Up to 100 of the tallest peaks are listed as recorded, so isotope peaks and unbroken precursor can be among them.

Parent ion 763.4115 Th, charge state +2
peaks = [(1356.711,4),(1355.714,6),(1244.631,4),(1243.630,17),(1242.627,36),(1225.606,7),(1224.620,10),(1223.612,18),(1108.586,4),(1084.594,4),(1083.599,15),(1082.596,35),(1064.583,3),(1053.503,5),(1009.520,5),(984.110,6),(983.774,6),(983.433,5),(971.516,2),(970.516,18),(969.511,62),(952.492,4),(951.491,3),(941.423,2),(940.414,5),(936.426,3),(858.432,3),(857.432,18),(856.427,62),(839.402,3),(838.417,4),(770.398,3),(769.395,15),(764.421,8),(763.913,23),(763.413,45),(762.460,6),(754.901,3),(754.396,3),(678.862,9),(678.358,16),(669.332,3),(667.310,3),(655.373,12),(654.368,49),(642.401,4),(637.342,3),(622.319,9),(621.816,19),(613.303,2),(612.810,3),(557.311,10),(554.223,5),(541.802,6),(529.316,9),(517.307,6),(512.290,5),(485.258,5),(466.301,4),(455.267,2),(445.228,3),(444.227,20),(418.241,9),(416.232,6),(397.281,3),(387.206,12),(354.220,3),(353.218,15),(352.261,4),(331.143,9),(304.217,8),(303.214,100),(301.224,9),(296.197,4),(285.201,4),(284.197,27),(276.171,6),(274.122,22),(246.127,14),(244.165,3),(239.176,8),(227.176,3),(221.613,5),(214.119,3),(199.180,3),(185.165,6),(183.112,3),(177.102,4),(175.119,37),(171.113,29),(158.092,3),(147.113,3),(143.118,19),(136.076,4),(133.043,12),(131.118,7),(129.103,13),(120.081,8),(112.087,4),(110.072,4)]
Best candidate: GLLC[Carbamidomethyl]LLSDHVDKR, high, 99%
Elemental formula: C65H112N20O20S
Precursor mass error: +0.1 ppm
Matched intensity: 83%
Bond coverage: 11 of 12
Organism: Homo sapiens
Order taken from the database: G1-L2
Annotated peaks:
175.12	y1
303.21	y2
418.24	y3
517.31	y4
654.37	y5
769.40	y6
856.43	y7
969.51	y8
485.26	y8++
1082.60	y9
541.80	y9++
1242.63	y10
621.82	y10++
1355.71	y11
678.36	y11++
171.11	b2
284.20	b3
444.23	b4
557.31	b5
1009.52	b9
1108.59	b10
1223.61	b11
158.09	y1-NH3
285.20	y2-H2O
637.34	y5-NH3
838.42	y7-H2O
839.40	y7-NH3
952.49	y8-NH3
1064.58	y9-H2O
1225.61	y10-NH3
612.81	y10-H2O++
613.30	y10-NH3++
143.12	a2
416.23	a4
529.32	a5
754.90	prec-NH3++
763.41	prec++
199.18	int. LL-CO
227.18	int. LL
246.13	int. LC[Carbamidomethyl]-CO
274.12	int. LC[Carbamidomethyl]
387.21	int. LLC[Carbamidomethyl]
110.07	immonium H
112.09	immonium R-NH3
133.04	immonium C(cam)
304.22	y2 isotope
445.23	b4 isotope
622.32	y10++ isotope
655.37	y5 isotope
678.86	y11++ isotope
763.91	prec++ isotope
764.42	prec++ 2nd isotope
770.40	y6 isotope
857.43	y7 isotope
858.43	y7 2nd isotope
970.52	y8 isotope
971.52	y8 2nd isotope
1083.60	y9 isotope
1084.59	y9 2nd isotope
1224.62	b11 isotope
1243.63	y10 isotope
1244.63	y10 2nd isotope
1356.71	y11 isotope

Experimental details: Taxon: Homo sapiens. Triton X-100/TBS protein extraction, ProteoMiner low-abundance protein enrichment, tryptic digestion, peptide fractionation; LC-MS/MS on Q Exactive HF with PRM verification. Conditions of this sample: material: liver tissue; method: LC-MS/MS, Q Exactive HF. The fragments were produced by HCD.